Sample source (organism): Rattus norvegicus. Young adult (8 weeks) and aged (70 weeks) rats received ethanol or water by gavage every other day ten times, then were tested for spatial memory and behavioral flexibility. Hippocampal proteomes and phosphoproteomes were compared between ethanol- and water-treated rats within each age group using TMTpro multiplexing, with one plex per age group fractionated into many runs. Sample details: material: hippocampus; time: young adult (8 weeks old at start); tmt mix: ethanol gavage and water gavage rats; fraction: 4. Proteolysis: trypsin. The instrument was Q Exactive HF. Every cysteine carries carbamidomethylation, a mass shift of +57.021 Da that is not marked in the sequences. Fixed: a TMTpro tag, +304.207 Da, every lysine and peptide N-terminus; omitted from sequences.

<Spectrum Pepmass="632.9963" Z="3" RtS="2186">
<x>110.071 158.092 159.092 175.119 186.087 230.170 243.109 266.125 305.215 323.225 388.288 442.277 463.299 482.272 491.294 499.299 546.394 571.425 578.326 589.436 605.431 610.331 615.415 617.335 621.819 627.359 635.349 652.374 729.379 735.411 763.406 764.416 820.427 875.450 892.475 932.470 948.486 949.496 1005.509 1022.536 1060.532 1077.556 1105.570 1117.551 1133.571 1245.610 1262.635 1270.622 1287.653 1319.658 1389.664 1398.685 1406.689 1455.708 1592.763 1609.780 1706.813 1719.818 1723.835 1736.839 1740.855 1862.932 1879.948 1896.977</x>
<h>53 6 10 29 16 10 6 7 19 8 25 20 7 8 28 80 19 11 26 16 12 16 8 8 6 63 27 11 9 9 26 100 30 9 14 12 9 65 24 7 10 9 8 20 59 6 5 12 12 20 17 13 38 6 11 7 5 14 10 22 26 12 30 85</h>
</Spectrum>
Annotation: 110.071: Imm-H, 158.092: y1-NH3, 159.092: Imm-W, 175.119: y1, 186.087: internal-GQ, 243.109: internal-GQG, 266.125: internal-QH, 305.215: tag ion, 442.277: y4, 463.299: a1, 482.272: y5-NH3, 491.294: b1, 499.299: y5, 578.326: b2, 610.331: y6-NH3, 617.335: b3-H2O, 627.359: y6, 635.349: b3, 735.411: a4, 763.406: b4, 764.416: y7, 820.427: b5, 875.450: y8-NH3, 892.475: y8, 932.470: y9-NH3, 948.486: b6, 949.496: y9, 1005.509: b7, 1060.532: y10-NH3, 1077.556: y10, 1105.570: a8, 1117.551: y11-NH3, 1133.571: b8, 1245.610: y12-NH3, 1262.635: y12, 1270.622: b9, 1319.658: y13, 1389.664: y14-NH3, 1398.685: b10, 1406.689: y14, 1455.708: b11, 1592.763: b13-NH3, 1609.780: b13, 1896.977: precursor
Candidate peptides:
* WSGQGQGQHQGPGLR (near certain)
Formula: C75[13C]7H126N26[15N]2O24; Bond coverage: 13 of 14; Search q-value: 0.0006; Observed mass: 1895.967 Da